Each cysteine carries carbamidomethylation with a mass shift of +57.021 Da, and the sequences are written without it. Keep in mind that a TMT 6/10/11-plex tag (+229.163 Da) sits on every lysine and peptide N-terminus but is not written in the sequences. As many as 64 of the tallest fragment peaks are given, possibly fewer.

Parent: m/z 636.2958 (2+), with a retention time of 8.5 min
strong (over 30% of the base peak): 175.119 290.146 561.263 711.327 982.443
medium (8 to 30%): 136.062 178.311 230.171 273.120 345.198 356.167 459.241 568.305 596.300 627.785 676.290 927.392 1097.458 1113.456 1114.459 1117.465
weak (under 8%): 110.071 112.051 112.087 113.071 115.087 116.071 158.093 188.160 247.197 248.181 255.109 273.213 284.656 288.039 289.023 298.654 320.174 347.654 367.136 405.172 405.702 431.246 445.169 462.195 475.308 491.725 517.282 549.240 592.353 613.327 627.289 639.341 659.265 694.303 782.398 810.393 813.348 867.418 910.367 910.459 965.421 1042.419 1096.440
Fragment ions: y1 +R = 175.119, y2 +D = 290.146, y3 +D = 405.172, y4 +G = 462.195, y5 +V = 561.263, y6 +D = 676.290, y7 +H = 813.348, y8 +N = 927.392, b1 +D = 345.198, b2 +N = 459.241, b3 +H = 596.300, b4 +D = 711.327, b4++ = 356.167, b5 +V = 810.393, b5++ = 405.702, b6 +G = 867.418, b7 +D = 982.443, b7++ = 491.725, b8++ +D = 549.240, y1-NH3 = 158.093, y2-NH3 = 273.120, y4-NH3 = 445.169, y6-NH3 = 659.265, y8-NH3 = 910.367, b4-NH3 = 694.303, b4-NH3++ = 347.654, b7-NH3 = 965.421, a2 = 431.246, a3 = 568.305, a5 = 782.398, p-H2O++ = 627.289, p-NH3++ = 627.785, int. NHD = 367.136, imm. H = 110.071, imm. R-NH3 = 112.087, tag ion = 230.171
Leading candidate: DNHDVGDDR
Reliability: confident
Molecular formula: C47[13C]4H79N16[15N]O21
Calculated mass: 1270.5741 Da
Mass error: +2.3 ppm
Bond coverage: 8 of 8
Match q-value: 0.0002
Order not fixed by the main ion series: none

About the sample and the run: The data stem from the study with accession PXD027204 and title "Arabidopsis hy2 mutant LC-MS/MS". In terms of species, the sample is from Arabidopsis thaliana. Sample details: strain: Col-4; material: seedlings; genotype: wild type; medium: half-strength Murashige and Skoog, 1% sucrose, agar; fraction: 5. The peptides come from proteins digested with trypsin. MS instrument: Orbitrap Fusion Lumos | fragmentation: HCD.